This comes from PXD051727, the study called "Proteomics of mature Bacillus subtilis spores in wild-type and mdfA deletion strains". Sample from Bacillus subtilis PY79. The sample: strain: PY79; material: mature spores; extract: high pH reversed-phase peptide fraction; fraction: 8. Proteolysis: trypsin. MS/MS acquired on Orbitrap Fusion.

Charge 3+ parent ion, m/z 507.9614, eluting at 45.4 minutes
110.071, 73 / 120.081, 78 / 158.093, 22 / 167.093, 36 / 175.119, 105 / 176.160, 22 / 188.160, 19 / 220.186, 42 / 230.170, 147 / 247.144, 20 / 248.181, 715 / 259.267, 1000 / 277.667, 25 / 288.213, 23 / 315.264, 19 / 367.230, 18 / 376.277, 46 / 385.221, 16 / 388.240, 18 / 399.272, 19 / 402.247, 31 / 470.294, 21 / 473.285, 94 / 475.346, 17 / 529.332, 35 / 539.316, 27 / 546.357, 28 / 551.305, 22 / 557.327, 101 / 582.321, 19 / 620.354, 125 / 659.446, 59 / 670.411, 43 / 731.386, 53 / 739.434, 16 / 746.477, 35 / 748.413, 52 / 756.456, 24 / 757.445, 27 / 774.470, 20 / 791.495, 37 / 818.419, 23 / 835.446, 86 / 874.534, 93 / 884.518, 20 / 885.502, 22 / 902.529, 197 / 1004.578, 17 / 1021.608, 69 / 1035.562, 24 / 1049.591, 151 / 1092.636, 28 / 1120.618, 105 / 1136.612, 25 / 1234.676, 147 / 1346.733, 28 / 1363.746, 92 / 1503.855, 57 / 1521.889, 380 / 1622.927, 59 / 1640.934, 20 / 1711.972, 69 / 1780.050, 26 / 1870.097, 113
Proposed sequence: [TMT6plex]-RTSLSQFANIR
Confidence in the match: firm
Modified residues: a TMT 6/10/11-plex tag on the N-terminus
Molecular formula: C63[13C]4H113N20[15N]O19
Calculated mass: 1520.8626 Da
Share of listed intensity explained: 36%
Bond coverage: 9 of 10
Protein: DNA gyrase subunit A (gyrA, P05653)
Location: 624-634
Taxon: Bacillus subtilis
Measured neutral mass: 1520.862 Da
Order taken from the database: S3-L4
Peak labels:
120.08  Imm-F
158.09  y1-NH3
175.12  y1
230.17  tag ion
385.22  y3-NH3
402.25  y3
470.29  b2-NH3
473.29  y4
546.36  a3
557.33  b3-NH3
620.35  y5
670.41  b4-NH3
731.39  y6-NH3
746.48  a5
748.41  y6
756.46  b5-H2O
757.45  b5-NH3
774.47  b5
818.42  y7-NH3
835.45  y7
874.53  a6
884.52  b6-H2O
885.50  b6-NH3
902.53  b6
1021.61  a7
1035.56  y9
1049.59  b7
1136.61  y10
1234.68  b9